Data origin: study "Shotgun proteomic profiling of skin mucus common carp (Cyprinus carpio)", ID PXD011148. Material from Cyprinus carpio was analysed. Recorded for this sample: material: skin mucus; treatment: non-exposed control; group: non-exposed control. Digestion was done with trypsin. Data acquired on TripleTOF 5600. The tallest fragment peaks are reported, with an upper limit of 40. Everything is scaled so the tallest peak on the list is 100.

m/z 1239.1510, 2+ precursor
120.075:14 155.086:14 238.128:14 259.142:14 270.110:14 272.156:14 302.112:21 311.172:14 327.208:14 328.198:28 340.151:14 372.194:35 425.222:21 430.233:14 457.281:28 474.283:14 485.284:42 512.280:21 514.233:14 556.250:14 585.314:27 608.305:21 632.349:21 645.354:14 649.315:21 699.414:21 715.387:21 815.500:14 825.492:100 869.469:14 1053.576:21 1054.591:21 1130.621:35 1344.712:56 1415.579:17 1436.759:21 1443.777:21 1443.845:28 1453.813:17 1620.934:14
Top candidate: [-17.0265]-QLFIFTDGEVWNTKEVLDLVK [90%]
Molecular formula: C117H177N25O34; Calculated monoisotopic mass: 2476.2890 Da; Mass error: -0.6 ppm; Explained intensity: 20%; Backbone bonds with an ion: 5 of 20; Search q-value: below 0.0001; Neutral mass: 2476.287 Da; Order not fixed by the main ion series: Q1-F3, T6-E9, V10-K14, E15-K21
Annotated peaks: b3 at 372.194, b4 at 485.284, b5 at 632.349, b6-H2O at 715.387, y7 at 815.500, y18++ at 1053.576, y12 at 1443.845